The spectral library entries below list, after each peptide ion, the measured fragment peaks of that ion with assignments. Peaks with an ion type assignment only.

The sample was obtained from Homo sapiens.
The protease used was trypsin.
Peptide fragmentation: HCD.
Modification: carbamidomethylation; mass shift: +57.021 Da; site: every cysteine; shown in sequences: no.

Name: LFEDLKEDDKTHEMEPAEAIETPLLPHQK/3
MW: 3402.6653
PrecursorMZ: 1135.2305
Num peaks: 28
235.120 18 int PH
258.146 13 y2-17
261.159 20 b2
275.172 13 y2
369.178 8 int PAEA
505.231 22 b4
509.284 100 y4
618.313 8 b5
772.427 13 y14^2
800.875 19 b13^2
832.507 47 y7
866.407 14 b14^2
922.418 8 b15-17^2
930.923 70 b15^2
933.564 27 y8
1062.599 30 y9
1079.489 15 b18^2
1106.501 8 b19-17^2
1115.014 20 b19^2
1129.561 21 prec-17^3
1171.553 24 b20^2
1175.677 18 y10
1236.073 20 b21^2
1246.710 19 y11
1375.763 15 y12
1448.202 13 b25^2
1543.855 59 y14
1860.828 21 b15
Estimated probability: 0.99

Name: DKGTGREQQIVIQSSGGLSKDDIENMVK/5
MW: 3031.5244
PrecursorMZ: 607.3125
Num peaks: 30
101.071 29 immonium Q
129.102 29 y1-18
130.086 10 y1-17
147.113 17 y1
226.118 10 b2-18
242.150 14 int QI
246.181 11 y2
491.264 11 y4
492.226 10 b9-17^2
500.744 66 b9^2
543.290 24 b15^3
548.282 10 b10-18^2
548.776 10 b10-17^2
557.286 100 b10^2
589.792 16 y10^2
597.819 11 b11-18^2
598.311 13 b11-17^2
620.306 12 y5
663.362 42 b12^2
674.846 25 y12^2
703.353 69 y13^2
727.393 10 b13^2
733.389 8 y6
746.869 34 y14^2
790.385 75 y15^2
845.903 27 y16-17^2
854.410 12 y16^2
854.915 15 y16^2 M+1
963.443 16 y8
1178.574 12 y10
Estimated probability: 0.99